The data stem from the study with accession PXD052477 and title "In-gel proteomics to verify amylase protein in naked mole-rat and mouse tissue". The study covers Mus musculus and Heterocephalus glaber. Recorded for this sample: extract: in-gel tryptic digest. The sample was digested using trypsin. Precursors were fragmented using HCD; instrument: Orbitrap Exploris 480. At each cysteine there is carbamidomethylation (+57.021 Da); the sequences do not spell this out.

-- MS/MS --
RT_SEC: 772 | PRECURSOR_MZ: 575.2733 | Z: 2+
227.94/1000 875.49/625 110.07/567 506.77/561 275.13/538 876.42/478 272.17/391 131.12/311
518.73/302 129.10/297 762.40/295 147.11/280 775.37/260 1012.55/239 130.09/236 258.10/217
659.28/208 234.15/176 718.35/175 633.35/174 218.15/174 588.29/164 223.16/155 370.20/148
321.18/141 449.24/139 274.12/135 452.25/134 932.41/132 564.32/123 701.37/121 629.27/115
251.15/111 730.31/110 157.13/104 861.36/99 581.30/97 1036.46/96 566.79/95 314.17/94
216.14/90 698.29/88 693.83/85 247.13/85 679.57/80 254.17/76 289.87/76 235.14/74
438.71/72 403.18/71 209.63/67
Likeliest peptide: LCTGHEYAAK - 0.99
PTMs: only the fixed ones
Molecular formula: C49H76N14O16S
Calculated mass: 1148.5284 Da
Intensity explained: 34%
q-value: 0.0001
Order not fixed by the main ion series: none
Assignments: imm. H at 110.07; y1-H2O at 129.10; y1-NH3 at 130.09; y1 at 147.11; y2 at 218.15; b2 at 274.12; y8++ at 438.71; y4 at 452.25; y9++ at 518.73; y5 at 581.30; b6 at 698.29; y6 at 718.35; y7 at 775.37; b7 at 861.36; y8 at 876.42; b8 at 932.41; y9 at 1036.46
Likely also present: HHLEALQSSK, charge 2, m/z 575.31; its peaks: y2 at 234.15; b2 at 275.13; y3 at 321.18; y4 at 449.24; b5 at 588.29; y6 at 633.35; y7 at 762.40; y8 at 875.49; y9 at 1012.55